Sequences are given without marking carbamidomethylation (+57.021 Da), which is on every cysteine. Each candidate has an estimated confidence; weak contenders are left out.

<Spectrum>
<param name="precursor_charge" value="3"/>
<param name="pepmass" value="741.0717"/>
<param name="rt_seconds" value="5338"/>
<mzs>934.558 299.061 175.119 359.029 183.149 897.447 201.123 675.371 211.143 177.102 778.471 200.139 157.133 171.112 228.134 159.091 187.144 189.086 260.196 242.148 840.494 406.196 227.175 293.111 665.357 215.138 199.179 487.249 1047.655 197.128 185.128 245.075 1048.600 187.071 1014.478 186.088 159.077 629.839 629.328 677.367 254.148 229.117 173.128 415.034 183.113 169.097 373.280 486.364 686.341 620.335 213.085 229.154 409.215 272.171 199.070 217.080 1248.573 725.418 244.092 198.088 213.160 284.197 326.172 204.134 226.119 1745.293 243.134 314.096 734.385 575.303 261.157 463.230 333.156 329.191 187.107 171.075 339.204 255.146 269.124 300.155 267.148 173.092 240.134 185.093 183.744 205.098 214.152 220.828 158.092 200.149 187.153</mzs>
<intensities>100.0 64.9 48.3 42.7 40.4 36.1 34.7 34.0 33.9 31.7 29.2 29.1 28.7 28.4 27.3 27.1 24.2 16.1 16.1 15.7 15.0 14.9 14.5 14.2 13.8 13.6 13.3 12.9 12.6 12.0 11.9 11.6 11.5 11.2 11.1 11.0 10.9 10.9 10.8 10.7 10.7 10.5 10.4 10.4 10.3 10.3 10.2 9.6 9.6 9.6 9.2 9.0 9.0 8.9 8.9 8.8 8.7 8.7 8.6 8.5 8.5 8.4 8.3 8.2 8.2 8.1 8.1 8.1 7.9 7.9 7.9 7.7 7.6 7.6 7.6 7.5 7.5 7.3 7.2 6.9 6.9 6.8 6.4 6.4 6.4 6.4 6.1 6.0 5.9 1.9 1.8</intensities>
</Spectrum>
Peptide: STLNATLDESAALGVYELLLK [0.90]
Modifications: none
Molecular formula: C99H165N23O34
Monoisotopic mass: 2220.1889 Da
Precursor error: +2.0 ppm
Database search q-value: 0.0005
Protein's organism: Phaeodactylum tricornutum
Residues the ladder does not order: S1-T2, L3-A5, T6-L13, G14-V15, Y16-E17, L20-K21
Fragment ions: 171.08 -> b2-H2O, 187.14 -> y3++, 189.09 -> b2, 260.20 -> y2, 373.28 -> y3, 486.36 -> y4, 487.25 -> b5, 778.47 -> y6, 934.56 -> y8, 1014.48 -> b10-H2O

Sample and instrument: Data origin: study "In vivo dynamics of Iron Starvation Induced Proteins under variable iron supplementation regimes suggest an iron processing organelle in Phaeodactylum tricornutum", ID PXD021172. The sample was sourced from Phaeodactylum tricornutum. The sample was digested using trypsin. The mass spectrometer was Q Exactive Plus.